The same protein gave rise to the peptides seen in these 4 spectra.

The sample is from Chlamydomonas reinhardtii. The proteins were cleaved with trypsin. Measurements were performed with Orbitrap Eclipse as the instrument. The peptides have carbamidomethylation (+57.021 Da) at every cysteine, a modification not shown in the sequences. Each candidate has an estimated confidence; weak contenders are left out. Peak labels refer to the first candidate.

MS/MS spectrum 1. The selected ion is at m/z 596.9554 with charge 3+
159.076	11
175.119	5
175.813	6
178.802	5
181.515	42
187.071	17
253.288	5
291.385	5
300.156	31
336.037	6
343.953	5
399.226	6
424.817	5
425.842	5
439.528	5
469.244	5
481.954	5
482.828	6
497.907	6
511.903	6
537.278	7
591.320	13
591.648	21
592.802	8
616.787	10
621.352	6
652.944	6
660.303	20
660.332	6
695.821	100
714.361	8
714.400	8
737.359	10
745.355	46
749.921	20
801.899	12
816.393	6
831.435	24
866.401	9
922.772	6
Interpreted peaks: 159.076: a2 | 175.119: y1 | 187.071: b2 | 300.156: b3 | 399.226: b4 | 537.278: y4 | 616.787: y10 2+ | 660.303: y11 2+ | 695.821: y12 2+ | 737.359: y6 | 745.355: y13 2+ | 801.899: y14 2+ | 866.401: y7
Possible peptides:
1) DALVASTQHEAEYAQR, firm

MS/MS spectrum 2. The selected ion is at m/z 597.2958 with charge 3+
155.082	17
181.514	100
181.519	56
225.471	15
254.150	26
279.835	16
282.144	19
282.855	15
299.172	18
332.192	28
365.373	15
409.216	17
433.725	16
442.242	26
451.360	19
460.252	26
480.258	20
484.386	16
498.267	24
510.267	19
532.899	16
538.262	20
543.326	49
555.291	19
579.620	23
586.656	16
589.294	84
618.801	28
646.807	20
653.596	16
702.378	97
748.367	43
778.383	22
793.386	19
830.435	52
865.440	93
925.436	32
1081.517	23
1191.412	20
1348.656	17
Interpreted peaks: 155.082: int. GP | 282.144: b3-NH3 | 299.172: b3 | 332.192: y3 | 442.242: y4-H2O | 460.252: y4 | 480.258: b5-H2O | 498.267: b5 | 538.262: b6-NH3 | 555.291: b6 | 589.294: y5 | 646.807: y12 2+ | 702.378: y6 | 778.383: b9-H2O | 865.440: y7 | 925.436: b10 | 1081.517: y9
Possible peptides:
1) QAVAQGPGSEYLEQGQK, firm

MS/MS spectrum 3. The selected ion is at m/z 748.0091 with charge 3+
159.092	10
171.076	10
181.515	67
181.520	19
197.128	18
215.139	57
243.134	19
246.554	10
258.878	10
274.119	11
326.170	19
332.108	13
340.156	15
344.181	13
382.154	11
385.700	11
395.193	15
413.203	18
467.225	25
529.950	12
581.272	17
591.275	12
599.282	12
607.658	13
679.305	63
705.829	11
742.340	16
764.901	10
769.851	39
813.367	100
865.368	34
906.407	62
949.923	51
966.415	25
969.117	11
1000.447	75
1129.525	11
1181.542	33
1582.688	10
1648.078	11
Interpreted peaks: 159.092: W immonium | 215.139: a2 | 243.134: b2 | 274.119: int. SW | 326.170: b3-H2O | 332.108: int. SED | 340.156: y5 2+ | 344.181: b3 | 413.203: b4-H2O | 467.225: y3 | 591.275: y10 2+ | 599.282: b5-H2O | 679.305: y5 | 742.340: prec-NH3 3+ | 769.851: y13 2+ | 813.367: y14 2+ | 865.368: y7 | 906.407: y15 2+ | 949.923: y16 2+ | 966.415: y8 | 1000.447: y17 2+ | 1181.542: y10
Possible peptides:
1) ELTSWSEDISKTGEPDYER, firm

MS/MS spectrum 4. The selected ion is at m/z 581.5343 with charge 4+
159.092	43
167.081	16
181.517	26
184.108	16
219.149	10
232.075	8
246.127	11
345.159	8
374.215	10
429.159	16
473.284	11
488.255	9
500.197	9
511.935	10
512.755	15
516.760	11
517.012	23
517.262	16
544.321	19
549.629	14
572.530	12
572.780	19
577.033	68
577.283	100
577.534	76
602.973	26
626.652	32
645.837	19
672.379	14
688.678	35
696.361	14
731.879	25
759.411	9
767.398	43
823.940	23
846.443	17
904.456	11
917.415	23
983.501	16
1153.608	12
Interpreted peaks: 159.092: W immonium | 232.075: int. AC | 345.159: int. ACL | 374.215: y3 | 429.159: b3-NH3 | 473.284: y4 | 488.255: y14 3+ | 500.197: b4-NH3 | 511.935: y15 3+ | 516.760: y19 4+ | 517.012: y19 4+ 13C | 517.262: y19 4+ 13C2 | 544.321: y5 | 549.629: y16 3+ | 577.033: prec-H2O 4+ | 577.283: prec-NH3 4+ | 577.534: prec-NH3 4+ 13C | 602.973: y17 3+ | 626.652: y18 3+ | 645.837: y12 2+ | 672.379: y6 | 688.678: y19 3+ | 696.361: y13 2+ | 731.879: y14 2+ | 759.411: y7 | 767.398: y15 2+ | 823.940: y16 2+ | 846.443: y8 | 917.415: b17-NH3 2+ | 983.501: y9 | 1153.608: y11
Possible peptides:
1) QMWACLAATHGIHSSQAVQAR, firm

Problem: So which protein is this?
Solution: Uncharacterized protein (CHLRE_04g225200v5, A0A2K3DUK2).

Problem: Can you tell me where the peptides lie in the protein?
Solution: DALVASTQHEAEYAQR (501-516), QAVAQGPGSEYLEQGQK (864-880), ELTSWSEDISKTGEPDYER (1098-1116), QMWACLAATHGIHSSQAVQAR (1123-1143).

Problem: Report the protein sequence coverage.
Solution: Coverage: 73 of 1268 residues, 6%.